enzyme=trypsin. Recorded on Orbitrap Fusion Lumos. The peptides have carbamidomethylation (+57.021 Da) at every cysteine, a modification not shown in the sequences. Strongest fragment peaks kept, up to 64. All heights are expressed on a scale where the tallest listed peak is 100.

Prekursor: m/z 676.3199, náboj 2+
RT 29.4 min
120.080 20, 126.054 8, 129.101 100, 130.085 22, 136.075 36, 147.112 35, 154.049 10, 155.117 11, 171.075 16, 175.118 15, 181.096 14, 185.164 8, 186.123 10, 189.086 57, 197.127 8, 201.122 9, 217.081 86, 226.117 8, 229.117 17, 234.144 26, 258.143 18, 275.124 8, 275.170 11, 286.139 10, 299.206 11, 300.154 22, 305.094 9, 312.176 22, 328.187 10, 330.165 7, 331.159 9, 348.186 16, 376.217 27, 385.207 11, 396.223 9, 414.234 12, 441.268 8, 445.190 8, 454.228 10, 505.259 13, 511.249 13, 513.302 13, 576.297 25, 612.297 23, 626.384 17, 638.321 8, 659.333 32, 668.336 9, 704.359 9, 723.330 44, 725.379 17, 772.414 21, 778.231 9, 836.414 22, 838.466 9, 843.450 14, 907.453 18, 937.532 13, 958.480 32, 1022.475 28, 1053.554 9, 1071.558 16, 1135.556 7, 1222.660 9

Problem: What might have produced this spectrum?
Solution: {"SELDAIM[Oxidation]AETQK": 0.99}

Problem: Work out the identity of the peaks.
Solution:
- y1-H2O, 129.101
- y1-NH3, 130.085
- y1, 147.112
- a2, 189.086
- b2, 217.081
- y2-NH3, 258.143
- y2, 275.170
- int(LDA), 300.154
- b3, 330.165
- y3, 376.217
- b4, 445.190
- y8++, 454.228
- y4, 505.259
- y5, 576.297
- y6-CH4SO, 659.333
- y6, 723.330
- y7-CH4SO, 772.414
- y7, 836.414
- y8-CH4SO, 843.450
- y8, 907.453
- y9-CH4SO, 958.480
- y9, 1022.475
- y10-CH4SO, 1071.558
- y10, 1135.556

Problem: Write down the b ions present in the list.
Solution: b2, b3 and b4.

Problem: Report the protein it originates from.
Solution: C4-type zinc ribbon domain-containing protein (Fjoh_0234, A5FNF0), residues 152 to 163.

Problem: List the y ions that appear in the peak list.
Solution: y1, y2, y3, y4, y5, y6, y7, y8, y9 and y10.